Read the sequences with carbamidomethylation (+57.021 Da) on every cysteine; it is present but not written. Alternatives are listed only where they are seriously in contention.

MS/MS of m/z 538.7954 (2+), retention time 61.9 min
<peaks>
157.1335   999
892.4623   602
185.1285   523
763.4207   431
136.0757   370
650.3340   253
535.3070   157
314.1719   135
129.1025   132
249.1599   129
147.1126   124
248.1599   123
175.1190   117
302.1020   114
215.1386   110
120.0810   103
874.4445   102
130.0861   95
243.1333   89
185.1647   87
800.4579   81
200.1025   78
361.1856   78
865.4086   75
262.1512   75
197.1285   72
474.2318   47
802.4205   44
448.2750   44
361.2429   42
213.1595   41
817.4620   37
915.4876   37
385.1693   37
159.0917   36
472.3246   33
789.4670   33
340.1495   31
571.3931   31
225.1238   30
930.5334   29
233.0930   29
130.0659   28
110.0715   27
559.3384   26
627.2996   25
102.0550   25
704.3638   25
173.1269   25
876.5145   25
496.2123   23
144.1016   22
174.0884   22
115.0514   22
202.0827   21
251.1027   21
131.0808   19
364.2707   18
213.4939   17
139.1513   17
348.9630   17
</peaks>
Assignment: ALELDSSITK
Reliability: 0.99
Mods: none | Molecular formula: C46H81N11O18 | Calculated mass: 1075.5761 Da | Precursor error: +0.1 ppm | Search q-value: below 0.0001 | From protein: ABC transporter substrate-binding protein (BSQ49_11385, A0A3S6QRP2)
Ion assignments:
<peaks>
157.1335   999 "a2"
892.4623   602 "y8"
185.1285   523 "b2"
763.4207   431 "y7"
136.0757   370 "?"
650.3340   253 "y6"
535.3070   157 "y5"
314.1719   135 "b3"
129.1025   132 "y1-H2O"
249.1599   129 "?"
147.1126   124 "y1"
248.1599   123 "y2"
175.1190   117 "?"
302.1020   114 "?"
215.1386   110 "int IT"
120.0810   103 "?"
874.4445   102 "y8-H2O"
130.0861   95 "y1-NH3"
243.1333   89 "int LE"
185.1647   87 "?"
800.4579   81 "?"
200.1025   78 "?"
361.1856   78 "?"
865.4086   75 "?"
262.1512   75 "?"
197.1285   72 "int IT-H2O"
474.2318   47 "?"
802.4205   44 "?"
448.2750   44 "y4"
361.2429   42 "y3"
213.1595   41 "?"
817.4620   37 "?"
915.4876   37 "?"
385.1693   37 "?"
159.0917   36 "?"
472.3246   33 "?"
789.4670   33 "?"
340.1495   31 "?"
571.3931   31 "?"
225.1238   30 "int LE-H2O"
930.5334   29 "?"
233.0930   29 "?"
130.0659   28 "?"
110.0715   27 "?"
559.3384   26 "?"
627.2996   25 "?"
102.0550   25 "Imm-E"
704.3638   25 "?"
173.1269   25 "?"
876.5145   25 "?"
496.2123   23 "?"
144.1016   22 "?"
174.0884   22 "?"
115.0514   22 "?"
202.0827   21 "?"
251.1027   21 "?"
131.0808   19 "?"
364.2707   18 "?"
213.4939   17 "?"
139.1513   17 "?"
348.9630   17 "?"
</peaks>

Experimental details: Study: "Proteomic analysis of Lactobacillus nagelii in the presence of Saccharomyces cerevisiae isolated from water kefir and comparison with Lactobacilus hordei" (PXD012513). Sample conditions: organism: Liquorilactobacillus hordei; strain: TMW 1.1822; material: whole culture cells; treatment: none (single culture); time: 10 hour; medium: water kefir medium. Digestion enzyme: trypsin. Instrument used: Q Exactive HF. Fragmentation used: HCD.